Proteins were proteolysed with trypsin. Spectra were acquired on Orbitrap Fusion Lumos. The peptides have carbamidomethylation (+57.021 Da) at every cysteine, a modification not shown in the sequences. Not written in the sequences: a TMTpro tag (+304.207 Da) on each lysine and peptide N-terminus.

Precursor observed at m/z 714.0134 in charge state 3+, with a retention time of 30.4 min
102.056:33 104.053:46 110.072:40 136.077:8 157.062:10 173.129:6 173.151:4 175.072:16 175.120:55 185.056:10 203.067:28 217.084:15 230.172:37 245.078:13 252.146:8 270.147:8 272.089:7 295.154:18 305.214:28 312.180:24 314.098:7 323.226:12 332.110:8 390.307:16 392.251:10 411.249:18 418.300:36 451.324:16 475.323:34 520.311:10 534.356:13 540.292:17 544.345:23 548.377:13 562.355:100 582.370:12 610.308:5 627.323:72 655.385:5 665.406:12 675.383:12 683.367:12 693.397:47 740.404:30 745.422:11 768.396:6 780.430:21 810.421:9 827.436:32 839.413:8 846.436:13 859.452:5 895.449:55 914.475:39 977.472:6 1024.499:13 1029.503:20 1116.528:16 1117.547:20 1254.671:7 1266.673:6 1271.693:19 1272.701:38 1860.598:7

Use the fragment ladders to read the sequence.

The precursor appears at m/z 714.0134 with charge 3+; its neutral mass is 2139.018 Da.

y ions read from the C-terminal end; the starting point is water plus a proton (19.018):
y1 175.120: +156.102 = R
y2 312.180: +137.060 = H
y3 411.249: +99.069 = V
y4 540.292: +129.043 = E
y5 627.323: +87.031 = S
y6 740.404: +113.081 = L/I
y7 827.436: +87.032 = S
y8 914.475: +87.039 = S
y9 1029.503: +115.028 = D
y10 1116.528: +87.025 = S
Last y -> MH+ (whole peptide): 1023.50 = a gap (residues unknown)

b ladder, starting at 1.007 for a proton, read from the N-terminus:
b1 418.300: +417.293 = L/I with the terminal +304.21
b2 475.323: +57.023 = G
b3 562.355: +87.032 = S
b4 693.397: +131.042 = M
b5 780.430: +87.033 = S
b6 895.449: +115.019 = D
b7 1024.499: +129.050 = E

The match is IGSMSDESDSSLSEVHR (calculated mass 2139.007 Da). The ladders do not distinguish L from I.

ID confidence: very strong
What each peak is:
  102.056 immonium E
  104.053 immonium M
  110.072 immonium H
  157.062 int SS-H2O
  175.072 int SS
  175.120 y1
  185.056 int SD-H2O
  203.067 int SD
  217.084 int ES
  245.078 int DE
  295.154 y2-NH3
  305.214 tag ion
  312.180 y2
  314.098 int SDE-H2O
  332.110 int SDE
  390.307 a1
  411.249 y3
  418.300 b1
  475.323 b2
  534.356 a3
  540.292 y4
  544.345 b3-H2O
  562.355 b3
  627.323 y5
  665.406 a4
  675.383 b4-H2O
  693.397 b4
  740.404 y6
  780.430 b5
  810.421 y7-NH3
  827.436 y7
  895.449 b6
  914.475 y8
  1024.499 b7
  1029.503 y9
  1116.528 y10